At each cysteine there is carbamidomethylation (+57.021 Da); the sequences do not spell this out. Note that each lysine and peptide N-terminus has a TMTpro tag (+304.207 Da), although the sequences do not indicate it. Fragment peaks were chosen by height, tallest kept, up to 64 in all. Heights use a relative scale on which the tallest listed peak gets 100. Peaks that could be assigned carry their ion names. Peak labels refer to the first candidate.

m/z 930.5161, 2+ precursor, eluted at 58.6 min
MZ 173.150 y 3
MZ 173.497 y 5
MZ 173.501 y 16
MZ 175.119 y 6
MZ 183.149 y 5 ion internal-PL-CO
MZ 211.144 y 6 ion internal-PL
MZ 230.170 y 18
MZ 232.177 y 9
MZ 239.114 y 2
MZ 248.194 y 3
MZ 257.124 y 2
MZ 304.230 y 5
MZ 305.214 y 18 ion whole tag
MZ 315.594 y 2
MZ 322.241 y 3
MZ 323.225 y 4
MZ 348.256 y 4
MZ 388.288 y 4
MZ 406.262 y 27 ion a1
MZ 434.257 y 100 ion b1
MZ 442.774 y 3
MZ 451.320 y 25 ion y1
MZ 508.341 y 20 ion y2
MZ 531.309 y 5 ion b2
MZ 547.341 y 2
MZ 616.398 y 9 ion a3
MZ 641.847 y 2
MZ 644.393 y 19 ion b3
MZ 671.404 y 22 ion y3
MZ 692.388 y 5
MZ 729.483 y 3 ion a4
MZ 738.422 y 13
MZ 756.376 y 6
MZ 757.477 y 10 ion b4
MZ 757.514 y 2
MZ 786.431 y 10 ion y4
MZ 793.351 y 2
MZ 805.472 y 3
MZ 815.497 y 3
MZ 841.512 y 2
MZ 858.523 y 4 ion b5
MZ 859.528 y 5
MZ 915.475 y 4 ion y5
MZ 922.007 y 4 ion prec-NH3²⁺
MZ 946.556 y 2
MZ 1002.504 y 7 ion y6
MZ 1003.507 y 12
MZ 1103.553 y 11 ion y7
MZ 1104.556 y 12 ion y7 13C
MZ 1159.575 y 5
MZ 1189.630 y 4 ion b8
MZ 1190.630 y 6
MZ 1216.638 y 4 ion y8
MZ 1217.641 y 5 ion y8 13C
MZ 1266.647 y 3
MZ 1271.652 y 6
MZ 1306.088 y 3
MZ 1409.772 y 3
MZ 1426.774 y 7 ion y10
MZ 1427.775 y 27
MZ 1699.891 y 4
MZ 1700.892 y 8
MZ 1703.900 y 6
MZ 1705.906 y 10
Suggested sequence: EPLLTSEDYGK
ID confidence: very strong
Modifications: only the fixed ones | Formula: C71[13C]14H136N14[15N]4O27 | Calculated monoisotopic mass: 1859.0173 Da | Mass error: +0.2 ppm | Matched intensity: 60% | Source protein: Spectrin alpha chain, erythrocytic 1 (Spta1, D4A678) | Location: 282-292 | Taxon: Rattus norvegicus | Neutral mass: 1859.018 Da | Residues whose order the peaks leave open: none

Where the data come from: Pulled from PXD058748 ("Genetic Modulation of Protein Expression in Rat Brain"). Sample: Rattus norvegicus. Conditions of this sample: material: whole brain. Proteins were digested with trypsin. Setup: Orbitrap Fusion, HCD.